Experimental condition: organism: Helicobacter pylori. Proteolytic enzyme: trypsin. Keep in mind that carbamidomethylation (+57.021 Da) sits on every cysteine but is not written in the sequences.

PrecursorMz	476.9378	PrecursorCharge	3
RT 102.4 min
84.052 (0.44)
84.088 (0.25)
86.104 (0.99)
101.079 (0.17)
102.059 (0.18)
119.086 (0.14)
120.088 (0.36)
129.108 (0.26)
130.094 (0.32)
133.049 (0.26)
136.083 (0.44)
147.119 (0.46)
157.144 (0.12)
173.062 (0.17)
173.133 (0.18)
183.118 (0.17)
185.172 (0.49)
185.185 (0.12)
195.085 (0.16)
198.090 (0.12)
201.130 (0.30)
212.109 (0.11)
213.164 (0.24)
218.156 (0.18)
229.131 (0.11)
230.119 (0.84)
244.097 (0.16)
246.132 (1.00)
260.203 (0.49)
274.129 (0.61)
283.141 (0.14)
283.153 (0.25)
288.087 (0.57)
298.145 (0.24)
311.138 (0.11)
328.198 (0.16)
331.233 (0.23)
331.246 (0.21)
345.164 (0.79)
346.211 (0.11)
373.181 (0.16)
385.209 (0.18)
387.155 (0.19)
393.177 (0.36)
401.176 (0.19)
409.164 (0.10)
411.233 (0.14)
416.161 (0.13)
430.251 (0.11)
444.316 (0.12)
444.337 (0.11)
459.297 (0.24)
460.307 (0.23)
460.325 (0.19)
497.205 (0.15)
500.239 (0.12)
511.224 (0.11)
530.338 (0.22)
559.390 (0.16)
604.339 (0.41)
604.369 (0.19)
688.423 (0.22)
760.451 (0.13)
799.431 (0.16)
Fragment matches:
102.059 → imm. E
147.119 → y1
185.172 → a2
213.164 → b2
260.203 → y2
328.198 → b3
385.209 → b4
460.307 → y4
500.239 → b5
559.390 → y5
688.423 → y6
799.431 → y7-NH3
Best hit: LVN[+0.9840]GDLQEVSLLK, probability 85%
Chemical formula: C63H109N15O22
Monoisotopic mass: 1427.7872 Da
Precursor error: +3.1 ppm
Observed mass: 1427.792 Da
Residues the ladder does not order: L1-V2, L6-Q7, S10-L11